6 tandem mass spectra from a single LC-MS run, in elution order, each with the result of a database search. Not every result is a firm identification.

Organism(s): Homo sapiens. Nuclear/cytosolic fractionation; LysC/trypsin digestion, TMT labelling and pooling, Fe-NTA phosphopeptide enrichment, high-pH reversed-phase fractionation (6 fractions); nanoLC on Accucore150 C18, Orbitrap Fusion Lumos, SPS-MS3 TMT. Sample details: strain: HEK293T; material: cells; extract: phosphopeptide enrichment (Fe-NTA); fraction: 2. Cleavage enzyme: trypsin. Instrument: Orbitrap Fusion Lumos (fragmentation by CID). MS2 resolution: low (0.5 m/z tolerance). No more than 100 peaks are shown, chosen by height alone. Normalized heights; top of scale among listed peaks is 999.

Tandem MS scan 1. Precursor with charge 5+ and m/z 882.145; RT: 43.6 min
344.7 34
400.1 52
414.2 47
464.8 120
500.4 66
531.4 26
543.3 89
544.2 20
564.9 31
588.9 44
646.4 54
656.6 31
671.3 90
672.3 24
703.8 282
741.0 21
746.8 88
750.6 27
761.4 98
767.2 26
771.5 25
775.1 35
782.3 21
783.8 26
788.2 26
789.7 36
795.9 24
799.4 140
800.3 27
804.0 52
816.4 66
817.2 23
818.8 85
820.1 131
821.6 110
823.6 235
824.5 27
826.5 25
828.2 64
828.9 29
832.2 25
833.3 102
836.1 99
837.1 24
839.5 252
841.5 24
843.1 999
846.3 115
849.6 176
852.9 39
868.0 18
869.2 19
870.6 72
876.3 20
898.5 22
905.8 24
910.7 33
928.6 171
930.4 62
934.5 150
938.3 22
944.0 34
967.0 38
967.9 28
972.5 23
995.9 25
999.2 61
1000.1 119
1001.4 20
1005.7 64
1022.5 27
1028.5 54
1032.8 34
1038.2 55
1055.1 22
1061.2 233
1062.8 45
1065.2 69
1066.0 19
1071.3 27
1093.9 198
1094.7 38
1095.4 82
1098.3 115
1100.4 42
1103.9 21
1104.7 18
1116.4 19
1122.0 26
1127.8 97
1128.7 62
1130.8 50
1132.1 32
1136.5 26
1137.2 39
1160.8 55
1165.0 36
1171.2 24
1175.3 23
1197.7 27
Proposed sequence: [+229.1629]-ALEQQEAES[+79.9663]DS[+79.9663]S[+79.9663]DT[+79.9663]EEK[+229.1629]DDDDDDEEDVGK[+229.1629]R
Certainty: 0.95
Alternatives: n/a
Annotated peaks:
703.8  y10++
761.4  y11++ +D
818.8  y12++ +D
746.8  y15+++ +EK[+229.1629]D
1093.9  y22+++
414.2  b2 +[+229.1629]-AL
543.3  b3 +E
671.3  b4 +Q
799.4  b5 +Q
464.8  b6++ +E
544.2  b3 M+1
672.3  b4 M+1
800.3  b5 M+1

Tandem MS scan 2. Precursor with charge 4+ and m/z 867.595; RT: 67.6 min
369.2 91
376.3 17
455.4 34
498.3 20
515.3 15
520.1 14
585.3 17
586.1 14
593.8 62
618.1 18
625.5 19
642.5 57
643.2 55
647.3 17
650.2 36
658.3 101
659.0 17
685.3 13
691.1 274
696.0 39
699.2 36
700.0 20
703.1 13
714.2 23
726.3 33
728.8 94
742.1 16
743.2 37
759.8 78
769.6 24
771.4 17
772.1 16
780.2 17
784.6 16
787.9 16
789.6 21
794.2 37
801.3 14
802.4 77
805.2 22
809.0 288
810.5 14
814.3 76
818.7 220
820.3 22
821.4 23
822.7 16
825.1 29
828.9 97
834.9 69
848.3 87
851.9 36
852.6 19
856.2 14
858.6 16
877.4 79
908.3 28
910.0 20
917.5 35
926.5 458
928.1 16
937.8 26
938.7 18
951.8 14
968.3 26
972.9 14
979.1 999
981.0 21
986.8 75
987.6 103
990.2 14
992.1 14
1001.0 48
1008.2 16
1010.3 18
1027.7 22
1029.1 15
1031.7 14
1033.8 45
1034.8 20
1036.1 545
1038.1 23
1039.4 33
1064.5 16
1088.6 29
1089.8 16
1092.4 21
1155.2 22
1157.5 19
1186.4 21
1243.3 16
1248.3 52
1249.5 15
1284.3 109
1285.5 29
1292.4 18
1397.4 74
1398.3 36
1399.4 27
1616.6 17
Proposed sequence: [+229.1629]-MS[+79.9663]DS[+79.9663]ESEELPK[+229.1629]PQVS[+79.9663]DSES[+79.9663]EEPPR
Certainty: 0.40
Alternatives: [+229.1629]-MS[+79.9663]DS[+79.9663]ESEELPK[+229.1629]PQVS[+79.9663]DS[+79.9663]ESEEPPR [0.15]; [+229.1629]-MS[+79.9663]DS[+79.9663]ESEELPK[+229.1629]PQVSDS[+79.9663]ES[+79.9663]EEPPR [0.15]; [+229.1629]-MS[+79.9663]DSES[+79.9663]EELPK[+229.1629]PQVS[+79.9663]DSES[+79.9663]EEPPR [0.15]; none of these [0.15]
The fragments leave the site open.
Annotated peaks, assuming the first:
369.2  y3 +PPR
794.2  y6 +S[+79.9663]EE
809.0  y13++
987.6  y14++ +K[+229.1629]
1036.1  y15++ +P
691.1  y15+++
1092.4  y16++ +L
728.8  y16+++
643.2  b3 +[+229.1629]-MS[+79.9663]D
1155.2  b7
1284.3  b8 +E
1397.4  b9 +L
1088.6  b14++
759.8  y13-H3PO4++
1186.4  b8-H3PO4
877.4  b11-H3PO4++
1285.5  b8 M+1
1398.3  b9 M+1

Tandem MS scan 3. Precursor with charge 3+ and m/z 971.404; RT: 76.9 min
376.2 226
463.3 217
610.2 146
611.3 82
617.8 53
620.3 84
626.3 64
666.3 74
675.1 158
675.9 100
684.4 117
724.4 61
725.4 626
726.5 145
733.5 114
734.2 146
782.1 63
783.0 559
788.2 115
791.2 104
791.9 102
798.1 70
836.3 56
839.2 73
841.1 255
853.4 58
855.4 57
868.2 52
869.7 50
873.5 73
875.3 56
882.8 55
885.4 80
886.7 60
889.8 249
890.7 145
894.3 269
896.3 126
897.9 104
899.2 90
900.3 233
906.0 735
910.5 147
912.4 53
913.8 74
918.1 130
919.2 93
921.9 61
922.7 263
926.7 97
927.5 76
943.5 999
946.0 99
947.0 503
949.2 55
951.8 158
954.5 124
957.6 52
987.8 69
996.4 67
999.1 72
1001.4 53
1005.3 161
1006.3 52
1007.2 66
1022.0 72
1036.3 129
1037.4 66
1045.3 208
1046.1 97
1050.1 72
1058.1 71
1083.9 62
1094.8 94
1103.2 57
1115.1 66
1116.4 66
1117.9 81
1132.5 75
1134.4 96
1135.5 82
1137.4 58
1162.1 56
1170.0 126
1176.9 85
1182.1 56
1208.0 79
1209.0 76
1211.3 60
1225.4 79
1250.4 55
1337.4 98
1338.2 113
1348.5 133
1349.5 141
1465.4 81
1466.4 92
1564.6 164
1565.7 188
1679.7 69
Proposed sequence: [+229.1629]-GQES[+79.9663]SS[+79.9663]DQEQVDVES[+79.9663]IDFSK[+229.1629]
Certainty: 0.35
Alternatives: [+229.1629]-GQESS[+79.9663]S[+79.9663]DQEQVDVES[+79.9663]IDFSK[+229.1629] [0.30]; [+229.1629]-GQES[+79.9663]S[+79.9663]SDQEQVDVES[+79.9663]IDFSK[+229.1629] [0.25]
The fragments leave the site open.
Annotated peaks, assuming the first:
376.2  y1 +K[+229.1629]
463.3  y2 +S
610.2  y3 +F
725.4  y4 +D
1005.3  y6 +S[+79.9663]I
1134.4  y7 +E
1348.5  y9 +DV
788.2  y11++ +QV
1058.1  y15++
798.1  b5
1337.4  b9
1465.4  b10 +Q
733.5  b10++
1564.6  b11 +V
783.0  b11++
1679.7  b12 +D
889.8  b13++ +V
954.5  b14++ +E
1094.8  b16++ +S[+79.9663]I
1225.4  b18++ +DF
1116.4  y7-H2O
684.4  b10-H3PO4++
1466.4  b11-H3PO4
734.2  b11-H3PO4++
791.2  b12-H3PO4++
841.1  b13-H3PO4++
1045.3  b16-H3PO4++
726.5  y4 M+1
1006.3  y6 M+1
1565.7  b11 M+1

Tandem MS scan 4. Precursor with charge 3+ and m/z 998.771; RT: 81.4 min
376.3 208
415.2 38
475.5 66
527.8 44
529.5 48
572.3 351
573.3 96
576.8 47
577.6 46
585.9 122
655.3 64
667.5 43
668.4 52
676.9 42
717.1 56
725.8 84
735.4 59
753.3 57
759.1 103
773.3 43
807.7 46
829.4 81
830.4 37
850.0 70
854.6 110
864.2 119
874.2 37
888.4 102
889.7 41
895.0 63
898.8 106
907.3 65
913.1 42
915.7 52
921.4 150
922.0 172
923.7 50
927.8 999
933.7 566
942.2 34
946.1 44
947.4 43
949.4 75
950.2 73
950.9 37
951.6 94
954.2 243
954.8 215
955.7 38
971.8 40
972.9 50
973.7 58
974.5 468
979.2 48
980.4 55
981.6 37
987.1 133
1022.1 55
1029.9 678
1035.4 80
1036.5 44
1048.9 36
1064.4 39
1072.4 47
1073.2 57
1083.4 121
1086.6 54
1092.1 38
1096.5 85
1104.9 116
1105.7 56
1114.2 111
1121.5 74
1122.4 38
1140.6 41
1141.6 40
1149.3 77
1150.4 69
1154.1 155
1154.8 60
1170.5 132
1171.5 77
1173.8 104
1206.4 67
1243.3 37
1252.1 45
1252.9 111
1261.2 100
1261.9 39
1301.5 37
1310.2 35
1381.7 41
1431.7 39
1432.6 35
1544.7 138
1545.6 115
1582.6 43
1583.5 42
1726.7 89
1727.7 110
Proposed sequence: [+229.1629]-EVATEEFNS[+79.9663]DIS[+79.9663]LSDNTT[+79.9663]PVK[+229.1629]
Certainty: 0.90
Alternatives: n/a
Annotated peaks:
376.3  y1 +K[+229.1629]
475.5  y2 +V
572.3  y3 +P
753.3  y4 +T[+79.9663]
854.6  y5 +T
1083.4  y7 +DN
1170.5  y8 +S
585.9  y8++
725.8  y10++ +S[+79.9663]L
980.4  y14++
888.4  b6
1035.4  b7 +F
1431.7  b10 +NS[+79.9663]D
1544.7  b11 +I
655.3  y4-H3PO4
735.4  y4-H2O
676.9  y10-H3PO4++
1726.7  b13-H3PO4
864.2  b13-H3PO4++
1022.1  b16-H3PO4++
1261.2  b20-H3PO4++
573.3  y3 M+1
1036.5  b7 M+1
1171.5  y8 M+1
1432.6  b10 M+1
1545.6  b11 M+1
1727.7  b13-H3PO4 M+1

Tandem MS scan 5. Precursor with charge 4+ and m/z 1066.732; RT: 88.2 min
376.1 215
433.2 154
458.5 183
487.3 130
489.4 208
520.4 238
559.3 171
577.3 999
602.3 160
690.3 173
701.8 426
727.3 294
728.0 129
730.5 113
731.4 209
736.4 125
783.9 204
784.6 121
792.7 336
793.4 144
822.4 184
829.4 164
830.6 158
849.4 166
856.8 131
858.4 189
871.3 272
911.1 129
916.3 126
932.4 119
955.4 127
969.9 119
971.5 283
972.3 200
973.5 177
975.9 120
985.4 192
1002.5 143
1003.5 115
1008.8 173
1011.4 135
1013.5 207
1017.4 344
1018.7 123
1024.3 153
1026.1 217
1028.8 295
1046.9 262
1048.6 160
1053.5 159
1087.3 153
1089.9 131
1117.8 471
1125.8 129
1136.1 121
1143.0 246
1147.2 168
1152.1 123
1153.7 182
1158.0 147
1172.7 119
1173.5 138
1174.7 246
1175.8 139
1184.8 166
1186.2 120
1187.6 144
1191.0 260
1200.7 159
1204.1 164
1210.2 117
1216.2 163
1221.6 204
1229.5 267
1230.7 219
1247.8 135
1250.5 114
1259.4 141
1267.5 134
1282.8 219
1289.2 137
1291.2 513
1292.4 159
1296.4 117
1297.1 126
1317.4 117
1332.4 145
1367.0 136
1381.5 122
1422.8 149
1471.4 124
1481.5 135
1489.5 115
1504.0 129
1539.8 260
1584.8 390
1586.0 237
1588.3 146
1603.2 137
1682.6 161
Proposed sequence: [+229.1629]-IEEQELSENTS[+79.9663]LPAEEANGS[+79.9663]LSEEEANGPELGSGK[+229.1629] as its M+1 isotope
Certainty: 0.20
Alternatives: [+229.1629]-IEEQELS[+79.9663]ENTSLPAEEANGS[+79.9663]LSEEEANGPELGSGK[+229.1629] as its M+1 isotope [0.15]; [+229.1629]-IEEQELSENTS[+79.9663]LPAEEANGSLS[+79.9663]EEEANGPELGSGK[+229.1629] as its M+1 isotope [0.15]; [+229.1629]-IEEQELS[+79.9663]ENTSLPAEEANGSLS[+79.9663]EEEANGPELGSGK[+229.1629] as its M+1 isotope [0.10]; none of these [0.40]
The fragments leave the site open.
Annotated peaks, assuming the first:
376.1  y1 +K[+229.1629]
433.2  y2 +G
520.4  y3 +S
577.3  y4 +G
690.3  y5 +L
916.3  y7 +PE
985.4  y17++
1291.2  y23++
1603.2  y28++
858.4  b5
971.5  b6 +L
1187.6  b8 +SE
701.8  b10++ +NT
1682.6  b12 +S[+79.9663]L
1259.4  b20++
559.3  y4-H2O
1584.8  b12-H3PO4
1539.8  b26-H3PO4++
972.3  b6 M+1

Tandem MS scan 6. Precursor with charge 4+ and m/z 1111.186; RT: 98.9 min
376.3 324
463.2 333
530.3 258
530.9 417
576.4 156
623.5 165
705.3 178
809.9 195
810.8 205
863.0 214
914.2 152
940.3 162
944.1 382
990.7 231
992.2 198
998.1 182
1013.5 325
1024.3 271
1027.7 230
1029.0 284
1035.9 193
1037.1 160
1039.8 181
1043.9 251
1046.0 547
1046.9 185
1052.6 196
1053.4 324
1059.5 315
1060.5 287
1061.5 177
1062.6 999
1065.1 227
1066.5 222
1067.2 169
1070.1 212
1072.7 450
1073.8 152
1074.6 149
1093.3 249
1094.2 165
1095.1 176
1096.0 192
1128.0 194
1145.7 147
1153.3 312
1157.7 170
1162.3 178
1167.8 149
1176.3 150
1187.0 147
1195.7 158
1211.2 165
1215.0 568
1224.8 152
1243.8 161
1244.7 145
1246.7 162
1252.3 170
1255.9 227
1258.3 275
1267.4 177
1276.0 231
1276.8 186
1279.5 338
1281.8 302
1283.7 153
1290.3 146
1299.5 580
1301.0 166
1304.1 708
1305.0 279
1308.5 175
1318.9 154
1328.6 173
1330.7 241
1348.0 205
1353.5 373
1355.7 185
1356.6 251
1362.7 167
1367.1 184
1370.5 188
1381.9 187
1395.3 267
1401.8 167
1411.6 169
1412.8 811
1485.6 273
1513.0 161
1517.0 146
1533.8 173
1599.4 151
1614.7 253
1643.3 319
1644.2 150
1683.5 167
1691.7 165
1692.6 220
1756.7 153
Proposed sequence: [+229.1629]-EYEEEDDDDDEY[+79.9663]DSEMEDFIEDEGEPQEEISK[+229.1629] as its M+1 isotope
Certainty: 0.40
Alternatives: [+229.1629]-EYEEEDDDDDEYDS[+79.9663]EMEDFIEDEGEPQEEISK[+229.1629] as its M+1 isotope [0.25]; [+229.1629]-EY[+79.9663]EEEDDDDDEYDSEMEDFIEDEGEPQEEISK[+229.1629] as its M+1 isotope [0.25]
The fragments leave the site open.
Annotated peaks, assuming the first:
376.3  y1 +K[+229.1629]
463.2  y2 +S
576.4  y3 +I
705.3  y4 +E
1059.5  y7 +PQE
530.3  y7++
809.9  y12++
1024.3  b6
1281.8  b18++
1691.7  b25++
1356.6  y10-H2O